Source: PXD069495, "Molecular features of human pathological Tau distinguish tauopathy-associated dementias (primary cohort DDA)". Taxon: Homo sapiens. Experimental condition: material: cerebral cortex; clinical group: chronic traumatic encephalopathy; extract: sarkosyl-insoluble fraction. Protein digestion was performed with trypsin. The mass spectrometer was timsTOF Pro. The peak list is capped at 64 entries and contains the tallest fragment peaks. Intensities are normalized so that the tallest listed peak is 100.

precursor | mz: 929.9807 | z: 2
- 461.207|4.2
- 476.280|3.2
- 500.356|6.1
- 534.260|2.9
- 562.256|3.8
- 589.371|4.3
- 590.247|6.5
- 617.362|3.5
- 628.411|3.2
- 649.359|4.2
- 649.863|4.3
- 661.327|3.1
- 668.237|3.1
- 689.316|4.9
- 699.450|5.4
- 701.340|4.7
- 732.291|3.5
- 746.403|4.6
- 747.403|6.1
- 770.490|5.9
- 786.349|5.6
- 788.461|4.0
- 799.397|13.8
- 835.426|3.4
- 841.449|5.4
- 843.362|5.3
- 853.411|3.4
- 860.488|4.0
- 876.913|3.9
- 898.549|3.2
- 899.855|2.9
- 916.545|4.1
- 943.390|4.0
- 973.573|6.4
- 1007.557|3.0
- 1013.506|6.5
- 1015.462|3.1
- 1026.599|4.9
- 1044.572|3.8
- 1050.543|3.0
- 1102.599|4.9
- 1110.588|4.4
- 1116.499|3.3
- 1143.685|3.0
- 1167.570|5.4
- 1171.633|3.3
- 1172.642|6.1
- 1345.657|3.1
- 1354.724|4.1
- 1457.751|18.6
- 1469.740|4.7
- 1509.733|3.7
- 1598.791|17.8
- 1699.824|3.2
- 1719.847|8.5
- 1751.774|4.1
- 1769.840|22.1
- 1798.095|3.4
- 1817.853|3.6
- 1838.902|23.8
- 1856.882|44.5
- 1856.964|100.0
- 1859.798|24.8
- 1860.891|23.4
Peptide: FLEDGPC[Propionamide]QQAAQVLIR [probable, 90%]
PTMs: propionamide on C7
Formula: C81H131N23O25S
Matched intensity: 14%
Cleavages seen: 10 of 15
Protein: PH-interacting protein (PHIP, Q8WWQ0)
Species: Homo sapiens
Observed mass: 1857.947 Da
Residues whose order the peaks leave open: F1-L2, P6-C7, V13-R16
Interpreted peaks:
500.356: y4
562.256: b5
628.411: y5
649.359: y11++
649.863: y11++ M+1
699.450: y6
770.490: y7
898.549: y8
943.390: b8-H2O
1026.599: y9
1354.724: y12
1469.740: y13
1598.791: y14